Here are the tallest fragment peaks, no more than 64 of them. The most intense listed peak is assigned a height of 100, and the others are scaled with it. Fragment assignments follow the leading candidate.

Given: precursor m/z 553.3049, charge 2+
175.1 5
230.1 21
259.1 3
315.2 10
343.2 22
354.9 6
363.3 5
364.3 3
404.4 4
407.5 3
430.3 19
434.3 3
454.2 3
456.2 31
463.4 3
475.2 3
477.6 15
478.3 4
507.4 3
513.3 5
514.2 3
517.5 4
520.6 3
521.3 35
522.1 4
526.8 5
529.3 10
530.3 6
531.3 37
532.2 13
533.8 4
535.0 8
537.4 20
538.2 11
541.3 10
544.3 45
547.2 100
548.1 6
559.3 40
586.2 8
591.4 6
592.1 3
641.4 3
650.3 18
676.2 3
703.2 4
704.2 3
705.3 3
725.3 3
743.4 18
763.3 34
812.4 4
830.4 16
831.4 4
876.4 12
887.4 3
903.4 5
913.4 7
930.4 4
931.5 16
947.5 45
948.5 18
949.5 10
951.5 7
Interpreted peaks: y_1 175.1; y_2-NH3 259.1; a_1 315.2; b_1 343.2; y_3 363.3; b_2 430.3; y_5-H2O 529.3; a_3 531.3; b_3-H2O 541.3; precursor-H2O^2+ 544.3; y_5 547.2; y_5 isotope 548.1; b_3 559.3; b_5-H2O 725.3; b_5 743.4; y_7 763.3; b_6-H2O 812.4; b_6 830.4; b_6 isotope 831.4; a_7 903.4; b_7-H2O 913.4; b_7 931.5
Suggested sequence: [+229.1629]-LSEPSSTR - 99%
Elemental formula: C43[13C]4H81N12[15N]O17 | Matched intensity: 53% | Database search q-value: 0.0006 | Protein: Carbamoyl-phosphate synthase [ammonia], mitochondrial (Cps1, P07756) | Position in protein: 843-850 | Residues whose order the peaks leave open: P4-S5

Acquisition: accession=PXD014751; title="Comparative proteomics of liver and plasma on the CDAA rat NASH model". The biological material was derived from Rattus norvegicus. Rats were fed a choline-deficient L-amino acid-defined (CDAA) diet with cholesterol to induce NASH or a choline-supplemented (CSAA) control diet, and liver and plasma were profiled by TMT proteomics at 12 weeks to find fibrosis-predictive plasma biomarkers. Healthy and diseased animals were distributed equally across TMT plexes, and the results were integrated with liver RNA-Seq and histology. The sample: strain: Han Wistar (RjHan:WI); time: 12 weeks on diet; diet: CDAA and CSAA animals mixed in one TMT plex. The protease here was trypsin. MS2 spectra: CID, acquired on Orbitrap Fusion Lumos. Expect fragment mass errors of up to 0.5 m/z.